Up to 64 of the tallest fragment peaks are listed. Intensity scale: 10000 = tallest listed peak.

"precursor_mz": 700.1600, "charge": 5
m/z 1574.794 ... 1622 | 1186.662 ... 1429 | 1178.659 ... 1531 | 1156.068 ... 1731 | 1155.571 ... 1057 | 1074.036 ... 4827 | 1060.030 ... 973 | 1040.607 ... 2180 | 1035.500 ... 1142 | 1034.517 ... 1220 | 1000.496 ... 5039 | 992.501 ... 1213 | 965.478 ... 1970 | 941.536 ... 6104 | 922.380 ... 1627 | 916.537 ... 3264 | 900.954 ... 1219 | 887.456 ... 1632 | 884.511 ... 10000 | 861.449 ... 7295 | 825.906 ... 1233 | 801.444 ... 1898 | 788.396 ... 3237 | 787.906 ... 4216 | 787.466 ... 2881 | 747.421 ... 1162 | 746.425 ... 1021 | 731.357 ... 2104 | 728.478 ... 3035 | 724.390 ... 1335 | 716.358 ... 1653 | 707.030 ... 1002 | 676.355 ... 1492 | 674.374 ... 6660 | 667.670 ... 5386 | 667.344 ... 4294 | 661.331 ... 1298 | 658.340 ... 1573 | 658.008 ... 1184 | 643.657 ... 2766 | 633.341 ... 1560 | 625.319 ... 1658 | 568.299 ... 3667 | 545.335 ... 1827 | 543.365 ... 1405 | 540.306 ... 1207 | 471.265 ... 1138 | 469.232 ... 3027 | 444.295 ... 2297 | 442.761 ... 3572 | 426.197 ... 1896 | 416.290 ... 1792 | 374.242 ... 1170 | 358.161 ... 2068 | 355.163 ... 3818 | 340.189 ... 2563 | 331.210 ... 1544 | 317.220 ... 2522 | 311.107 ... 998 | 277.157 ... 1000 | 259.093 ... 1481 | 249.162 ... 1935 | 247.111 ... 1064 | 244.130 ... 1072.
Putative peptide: SFREILDGKYDHLPEQAFYM[Oxidation]VGPIEEVVAK
Confidence: 0.99
Chemical formula: C160H242N38O48S | Monoisotopic mass: 3495.7384 Da | Error: +7.2 ppm | Cleavages seen: 18 of 29 | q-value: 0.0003 | Protein match: ATP synthase subunit beta (atpD, A0A0K2G7Z8) | Position in protein: 443-472 | Protein's organism: Nitrospira moscoviensis | Measured neutral mass: 3495.764 Da | Order not shown by the fragments: S1-I5, G8-H12, P14-E15, V28-K30
Assigned peaks:
* 317.220 = y3
* 416.290 = y4
* 545.335 = y5
* 674.374 = y6
* 787.466 = y7
* 884.511 = y8
* 442.761 = y8 2+
* 941.536 = y9
* 471.265 = y9 2+
* 1040.607 = y10
* 633.341 = b5
* 746.425 = b6
* 861.449 = b7
* 731.357 = b12 2+
* 1574.794 = b13
* 787.906 = b13 2+
* 900.954 = b15 2+
* 643.657 = b16 3+
* 1000.496 = b17 2+
* 667.344 = b17 3+
* 1074.036 = b18 2+
* 716.358 = b18 3+
* 1155.571 = b19 2+
* 247.111 = internal-M[Oxidation]V
* 259.093 = internal-EE
* 311.107 = internal-YM[Oxidation]
* 340.189 = internal-LPE
* 355.163 = internal-PEQ
* 358.161 = internal-EEV
* 426.197 = internal-PEQA
* 469.232 = internal-PIEE
* 568.299 = internal-PIEEV
* 1156.068 = b19 2+ M+1

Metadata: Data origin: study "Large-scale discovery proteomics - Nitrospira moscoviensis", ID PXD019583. This one is from Nitrospira moscoviensis. Sample details: strain: M-1; genome: NZ_CP011801.1; material: cells; medium: NOB mineral salts medium with nitrite; setting: membrane bioreactor, steady state; extract: membrane protein fraction (DDM solubilised). The protein sample was treated with trypsin for digestion. MS instrument: Q Exactive.